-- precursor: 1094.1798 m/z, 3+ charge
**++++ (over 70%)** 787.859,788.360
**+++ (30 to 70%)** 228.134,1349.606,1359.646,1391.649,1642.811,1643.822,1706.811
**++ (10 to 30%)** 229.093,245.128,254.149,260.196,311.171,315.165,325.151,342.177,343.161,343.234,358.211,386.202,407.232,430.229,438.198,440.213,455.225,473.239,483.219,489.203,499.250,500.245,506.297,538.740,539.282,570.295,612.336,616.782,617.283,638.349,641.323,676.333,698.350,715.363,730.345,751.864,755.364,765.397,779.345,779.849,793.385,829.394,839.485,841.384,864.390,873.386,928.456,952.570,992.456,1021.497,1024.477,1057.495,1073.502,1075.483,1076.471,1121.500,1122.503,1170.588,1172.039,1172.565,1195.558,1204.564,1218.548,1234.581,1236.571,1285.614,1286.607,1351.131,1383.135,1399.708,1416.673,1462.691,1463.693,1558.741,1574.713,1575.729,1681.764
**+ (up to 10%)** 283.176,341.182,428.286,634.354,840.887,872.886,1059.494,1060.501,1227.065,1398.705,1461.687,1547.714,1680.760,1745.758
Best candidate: ASLNNPNVEVVGINDPFIDLEYMQYM[+15.9949]LK with a calcium ion in place of two protons (+37.947 Da); the site is not settled (90%)
Protein match: Glyceraldehyde-3-phosphate dehydrogenase (Cthe_0137, A3DBP9) | Residues: 20-47 | Taxon: Acetivibrio thermocellus | Neutral mass: 3279.518 Da
Ions assigned: 254.149 is b(3)-H2O; 260.196 is y(2); 311.171 is internal PNV; 315.165 is internal SLN; 342.177 is internal LNN; 343.161 is internal IND; 343.234 is y(3)-CH4SO; 358.211 is internal PFI; 386.202 is b(4); 407.232 is y(3); 440.213 is internal INDP; 473.239 is internal DPFI; 483.219 is b(5)-NH3; 500.245 is b(5); 506.297 is y(4)-CH4SO; 570.295 is y(4); 634.354 is y(5)-CH4SO; 698.350 is y(5); 715.363 is internal PFIDLE; 765.397 is y(6)-CH4SO; 793.385 is b(8)-NH3; 829.394 is y(6); 928.456 is y(7)-CH4SO; 992.456 is y(7); 1057.495 is y(8)-CH4SO; 1076.471 is b(10); 1121.500 is y(8); 1122.503 is y(8) 13C; 1170.588 is y(9)-CH4SO; 1227.065 is y(20)-H2O^2+; 1234.581 is y(9); 1285.614 is y(10)-CH4SO; 1286.607 is y(10)-CH4SO 13C; 1349.606 is y(10); 1462.691 is y(11); 1463.693 is y(11) 13C; 1574.713 is b(15); 1575.729 is b(15) 13C; 1642.811 is y(13)-CH4SO; 1643.822 is y(13)-CH4SO 13C; 1706.811 is y(13)

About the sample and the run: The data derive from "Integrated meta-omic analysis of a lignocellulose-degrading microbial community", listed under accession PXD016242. A cellulose-degrading, methane-producing microbial consortium (SEM1b) enriched from a biogas reactor was grown on spruce cellulose and sampled over its life cycle at eight time points in triplicate flasks. Metaproteomics, with metatranscriptomics and metabolomics, was used to estimate absolute protein and RNA levels and protein-to-RNA ratios per population over time. Experimental condition: organism: SEM1b microbial consortium (Ruminiclostridium thermocellum, Coprothermobacter proteolyticus, Methanothermobacter thermautotrophicus and others); material: cells from culture; medium: spruce cellulose medium; time: 13 h. The proteins underwent trypsin digestion. Setup: Q Exactive, HCD.